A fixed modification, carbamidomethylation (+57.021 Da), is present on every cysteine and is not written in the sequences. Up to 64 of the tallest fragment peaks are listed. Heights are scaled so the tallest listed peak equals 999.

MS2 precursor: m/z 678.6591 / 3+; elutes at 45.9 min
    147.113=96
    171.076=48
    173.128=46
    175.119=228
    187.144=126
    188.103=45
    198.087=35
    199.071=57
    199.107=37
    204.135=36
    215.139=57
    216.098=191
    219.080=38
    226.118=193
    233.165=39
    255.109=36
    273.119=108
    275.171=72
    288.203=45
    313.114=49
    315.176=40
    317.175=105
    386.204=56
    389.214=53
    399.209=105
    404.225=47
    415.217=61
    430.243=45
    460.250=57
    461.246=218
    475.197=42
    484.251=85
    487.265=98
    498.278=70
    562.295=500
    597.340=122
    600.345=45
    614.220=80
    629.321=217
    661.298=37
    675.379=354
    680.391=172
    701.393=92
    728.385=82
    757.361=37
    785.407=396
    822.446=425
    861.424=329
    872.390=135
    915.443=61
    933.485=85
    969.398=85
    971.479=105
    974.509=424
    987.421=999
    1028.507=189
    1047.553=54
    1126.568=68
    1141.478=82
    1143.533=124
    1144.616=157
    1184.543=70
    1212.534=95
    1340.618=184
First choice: RPTEICDDPQFITGGATR, 0.99
Elemental formula: C85H136N26O30S | Calculated monoisotopic mass: 2032.9636 Da | Matched intensity: 48% | Bonds covered: 11 of 17 | Observed mass: 2032.955 Da | Residues the ladder does not order: R1-E4, P9-Q10, G15-T17
Ion assignments:
- y(1), 175.12
- internal IT-CO, 187.14
- internal TGG-H2O, 198.09
- internal PT, 199.11
- internal IT, 215.14
- internal TGG, 216.10
- internal PQ, 226.12
- y(4), 404.23
- y(5), 461.25
- b(4), 484.25
- y(6), 562.30
- b(5), 597.34
- y(7), 675.38
- b(6), 757.36
- y(8), 822.45
- b(7), 872.39
- y(9)-NH3, 933.49
- b(8), 987.42
- y(10), 1047.55
- a(10), 1184.54
- b(10), 1212.53

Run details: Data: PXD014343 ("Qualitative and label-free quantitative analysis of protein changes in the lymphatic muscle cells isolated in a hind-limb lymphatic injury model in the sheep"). Organism of origin: Ovis aries. Conditions of this sample: material: primary lymphatic muscle cells (cultured); medium: DMEM high glucose with 10% fetal bovine serum; pooling: cells pooled from three sheep by leg of origin. The peptides come from proteins digested with trypsin. Data were collected on Q Exactive.